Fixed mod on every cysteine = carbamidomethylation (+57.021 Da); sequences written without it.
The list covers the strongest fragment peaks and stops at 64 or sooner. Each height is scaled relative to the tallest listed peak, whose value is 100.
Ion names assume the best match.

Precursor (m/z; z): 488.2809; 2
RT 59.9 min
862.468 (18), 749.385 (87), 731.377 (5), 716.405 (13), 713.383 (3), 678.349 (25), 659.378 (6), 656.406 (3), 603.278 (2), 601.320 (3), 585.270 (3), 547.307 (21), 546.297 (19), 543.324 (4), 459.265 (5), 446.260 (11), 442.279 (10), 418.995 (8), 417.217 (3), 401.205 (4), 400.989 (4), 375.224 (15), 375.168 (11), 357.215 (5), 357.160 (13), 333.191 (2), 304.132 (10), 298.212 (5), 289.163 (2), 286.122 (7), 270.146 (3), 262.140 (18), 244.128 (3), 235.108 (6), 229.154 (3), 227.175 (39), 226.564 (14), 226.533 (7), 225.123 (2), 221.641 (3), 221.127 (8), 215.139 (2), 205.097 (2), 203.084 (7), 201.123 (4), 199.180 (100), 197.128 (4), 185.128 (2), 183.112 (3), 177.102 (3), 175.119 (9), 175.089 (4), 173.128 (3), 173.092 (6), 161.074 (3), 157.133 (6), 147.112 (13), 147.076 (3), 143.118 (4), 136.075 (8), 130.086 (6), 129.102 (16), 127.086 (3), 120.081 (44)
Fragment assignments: 147.112 -> y1 +K, 262.140 -> y2 +D, 375.224 -> y3 +L, 446.260 -> y4 +A, 547.307 -> y5 +T, 678.349 -> y6 +M, 749.385 -> y7 +A, 862.468 -> y8 +L, 227.175 -> b2 +LL, 298.212 -> b3 +A, 129.102 -> y1-18, 130.086 -> y1-17, 244.128 -> y2-18, 357.215 -> y3-18, 731.377 -> y7-18, 199.180 -> a2, 157.133 -> int. LA-28, 173.092 -> int. TA, 175.089 -> int. AM-28, 185.128 -> int. LA, 203.084 -> int. AM, 286.122 -> int. AMT-18, 304.132 -> int. AMT, 375.168 -> int. AMTA, 401.205 -> int. TALD, 417.217 -> int. LAMT
First choice: LLAMTALDK
Confidence: high, 99%
Formula: C43H78N10O13S; Theoretical neutral mass: 974.5471 Da; Share of listed intensity explained: 65%; Protein: Anti-sigma factor antagonist (CBS1_02450, A0ABX5QQH5); Position in protein: 87-95; Organism: Fervidobacterium changbaicum; Observed mass: 974.547 Da; Order not shown by the fragments: none

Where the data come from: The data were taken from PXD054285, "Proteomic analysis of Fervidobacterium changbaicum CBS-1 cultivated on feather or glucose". The sample derives from Fervidobacterium changbaicum. Sample details: strain: CBS-1; genome: CP026721. The enzyme used for digestion was trypsin. Tandem mass spectra were obtained on Orbitrap Exploris 480.